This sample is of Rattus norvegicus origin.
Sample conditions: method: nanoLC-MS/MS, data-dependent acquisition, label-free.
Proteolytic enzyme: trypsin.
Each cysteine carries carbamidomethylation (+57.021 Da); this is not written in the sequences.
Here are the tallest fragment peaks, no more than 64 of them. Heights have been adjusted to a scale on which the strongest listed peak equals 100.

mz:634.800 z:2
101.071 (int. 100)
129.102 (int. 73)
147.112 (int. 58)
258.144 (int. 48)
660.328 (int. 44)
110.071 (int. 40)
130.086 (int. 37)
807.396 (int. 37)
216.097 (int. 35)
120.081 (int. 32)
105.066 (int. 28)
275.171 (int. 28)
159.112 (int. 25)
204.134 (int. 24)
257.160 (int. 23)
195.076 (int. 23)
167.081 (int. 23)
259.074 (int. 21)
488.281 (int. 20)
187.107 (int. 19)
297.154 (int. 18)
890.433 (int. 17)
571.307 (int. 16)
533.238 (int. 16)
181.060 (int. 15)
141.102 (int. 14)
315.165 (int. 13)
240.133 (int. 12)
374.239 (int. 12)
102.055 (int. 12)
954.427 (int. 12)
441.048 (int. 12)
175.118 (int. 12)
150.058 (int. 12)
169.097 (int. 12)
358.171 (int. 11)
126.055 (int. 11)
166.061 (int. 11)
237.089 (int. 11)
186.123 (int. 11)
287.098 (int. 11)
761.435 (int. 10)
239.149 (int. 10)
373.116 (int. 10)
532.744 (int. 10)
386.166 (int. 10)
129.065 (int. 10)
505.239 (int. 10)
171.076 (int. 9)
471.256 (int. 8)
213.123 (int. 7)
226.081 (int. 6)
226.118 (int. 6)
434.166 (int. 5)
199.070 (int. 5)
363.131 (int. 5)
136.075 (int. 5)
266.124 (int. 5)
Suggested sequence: VSQM(+15.99)FGDNVQK (99%)
PTMs: oxidation on M4; Calculated mass: 1267.5867 Da; Share of listed intensity explained: 61%; Protein: Apolipoprotein A-IV (Apoa4, P02651); Protein's organism: Rattus norvegicus; Stretches of unproven order: V1-S2, G6-D7
Explained peaks:
101.071 (int. 100) <imm Q>
129.102 (int. 73) <y1-H2O>
147.112 (int. 58) <y1>
258.144 (int. 48) <y2-NH3>
660.328 (int. 44) <y6>
110.071 (int. 40) <?>
130.086 (int. 37) <y1-NH3>
807.396 (int. 37) <y7>
216.097 (int. 35) <?>
120.081 (int. 32) <imm F>
105.066 (int. 28) <?>
275.171 (int. 28) <y2>
159.112 (int. 25) <a2>
204.134 (int. 24) <?>
257.160 (int. 23) <y2-H2O>
195.076 (int. 23) <?>
167.081 (int. 23) <?>
259.074 (int. 21) <?>
488.281 (int. 20) <y4>
187.107 (int. 19) <b2>
297.154 (int. 18) <b3-H2O>
890.433 (int. 17) <y8-CH4SO>
571.307 (int. 16) <?>
533.238 (int. 16) <y9-NH3²⁺>
181.060 (int. 15) <?>
141.102 (int. 14) <?>
315.165 (int. 13) <b3>
240.133 (int. 12) <?>
374.239 (int. 12) <y3>
102.055 (int. 12) <?>
954.427 (int. 12) <y8>
441.048 (int. 12) <?>
175.118 (int. 12) <?>
150.058 (int. 12) <?>
169.097 (int. 12) <b2-H2O>
358.171 (int. 11) <?>
126.055 (int. 11) <?>
166.061 (int. 11) <?>
237.089 (int. 11) <?>
186.123 (int. 11) <?>
287.098 (int. 11) <int GDN>
761.435 (int. 10) <?>
239.149 (int. 10) <?>
373.116 (int. 10) <?>
532.744 (int. 10) <y9-H2O²⁺>
386.166 (int. 10) <int GDNV>
129.065 (int. 10) <?>
505.239 (int. 10) <?>
171.076 (int. 9) <?>
471.256 (int. 8) <y4-NH3>
213.123 (int. 7) <?>
226.081 (int. 6) <?>
226.118 (int. 6) <?>
434.166 (int. 5) <int FGDN>
199.070 (int. 5) <?>
363.131 (int. 5) <int SQM(+15.99)>
136.075 (int. 5) <?>
266.124 (int. 5) <?>